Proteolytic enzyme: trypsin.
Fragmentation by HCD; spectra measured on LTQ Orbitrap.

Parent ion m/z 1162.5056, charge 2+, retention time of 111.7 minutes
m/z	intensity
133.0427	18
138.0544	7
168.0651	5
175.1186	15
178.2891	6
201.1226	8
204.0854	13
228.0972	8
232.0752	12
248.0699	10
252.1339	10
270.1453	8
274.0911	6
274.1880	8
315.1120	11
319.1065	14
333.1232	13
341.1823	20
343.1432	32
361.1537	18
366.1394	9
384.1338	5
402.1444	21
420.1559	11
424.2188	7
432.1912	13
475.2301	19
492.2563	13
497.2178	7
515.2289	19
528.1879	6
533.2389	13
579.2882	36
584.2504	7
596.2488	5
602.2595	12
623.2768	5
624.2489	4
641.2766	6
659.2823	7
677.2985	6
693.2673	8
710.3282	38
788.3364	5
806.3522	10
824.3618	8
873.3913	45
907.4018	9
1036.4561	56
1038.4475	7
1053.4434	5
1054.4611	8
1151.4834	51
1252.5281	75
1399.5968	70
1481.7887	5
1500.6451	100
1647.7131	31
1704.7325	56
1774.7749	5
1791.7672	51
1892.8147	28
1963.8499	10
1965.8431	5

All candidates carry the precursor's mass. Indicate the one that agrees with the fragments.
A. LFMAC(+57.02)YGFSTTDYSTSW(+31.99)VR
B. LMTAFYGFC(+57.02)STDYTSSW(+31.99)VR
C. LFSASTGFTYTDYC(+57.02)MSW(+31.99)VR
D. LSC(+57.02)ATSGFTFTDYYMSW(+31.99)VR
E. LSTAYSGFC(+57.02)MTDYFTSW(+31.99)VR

LSC(+57.02)ATSGFTFTDYYMSW(+31.99)VR, choice D.

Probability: 90%
Fragment annotation: 175.1186 (y1) | 274.1880 (y2) | 492.2563 (y3) | 579.2882 (y4) | 710.3282 (y5) | 873.3913 (y6) | 1036.4561 (y7) | 1151.4834 (y8) | 1252.5281 (y9) | 1399.5968 (y10) | 1500.6451 (y11) | 1647.7131 (y12) | 1704.7325 (y13) | 1791.7672 (y14) | 1892.8147 (y15) | 1963.8499 (y16) | 201.1226 (b2) | 361.1537 (b3) | 432.1912 (b4) | 533.2389 (b5) | 677.2985 (b7) | 824.3618 (b8) | 475.2301 (y3-NH3) | 1053.4434 (y17-H2O 2+) | 343.1432 (b3-H2O) | 515.2289 (b5-H2O) | 602.2595 (b6-H2O) | 659.2823 (b7-H2O) | 806.3522 (b8-H2O) | 907.4018 (b9-H2O) | 1054.4611 (b10-H2O) | 232.0752 (C(+57.02)A internal) | 248.0699 (SC(+57.02) internal) | 315.1120 (C(+57.02)AT-H2O internal) | 319.1065 (SC(+57.02)A internal) | 333.1232 (C(+57.02)AT internal) | 420.1559 (SC(+57.02)AT internal) | 133.0427 (imm(C(cam)))